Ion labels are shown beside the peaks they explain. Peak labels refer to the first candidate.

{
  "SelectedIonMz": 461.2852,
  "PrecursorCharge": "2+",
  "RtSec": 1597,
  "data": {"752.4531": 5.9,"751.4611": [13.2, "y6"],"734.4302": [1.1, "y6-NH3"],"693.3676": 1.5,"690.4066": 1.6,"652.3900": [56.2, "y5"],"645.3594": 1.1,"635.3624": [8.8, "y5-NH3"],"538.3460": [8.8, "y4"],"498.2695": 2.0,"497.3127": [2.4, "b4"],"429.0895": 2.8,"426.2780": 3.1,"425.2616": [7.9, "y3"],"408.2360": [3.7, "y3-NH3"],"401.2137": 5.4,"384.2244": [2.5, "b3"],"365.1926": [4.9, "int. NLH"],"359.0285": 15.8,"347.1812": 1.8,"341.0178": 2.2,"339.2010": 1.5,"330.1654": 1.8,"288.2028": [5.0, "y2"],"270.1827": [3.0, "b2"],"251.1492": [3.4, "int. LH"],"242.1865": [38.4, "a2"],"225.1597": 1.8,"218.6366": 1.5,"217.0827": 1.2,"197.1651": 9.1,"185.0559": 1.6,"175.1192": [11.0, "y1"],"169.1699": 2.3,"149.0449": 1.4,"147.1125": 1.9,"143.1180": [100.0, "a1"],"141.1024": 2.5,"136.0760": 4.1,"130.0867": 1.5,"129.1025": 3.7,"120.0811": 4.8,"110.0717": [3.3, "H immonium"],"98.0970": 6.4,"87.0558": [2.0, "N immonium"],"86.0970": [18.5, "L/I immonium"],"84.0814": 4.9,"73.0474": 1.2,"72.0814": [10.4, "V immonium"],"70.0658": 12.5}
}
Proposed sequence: (+57.02)-LVNLHLR (prob. 85%)
Modified residues: carbamidomethylation on the N-terminus
Share of listed intensity explained: 74%
Cleavages seen: 6 of 6
Observed mass: 920.556 Da

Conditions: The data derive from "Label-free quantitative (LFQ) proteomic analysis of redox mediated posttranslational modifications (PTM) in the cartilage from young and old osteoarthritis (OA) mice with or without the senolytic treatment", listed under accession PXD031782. Origin (species): Mus musculus. The sample was digested using trypsin. MS/MS acquired on Q Exactive HF.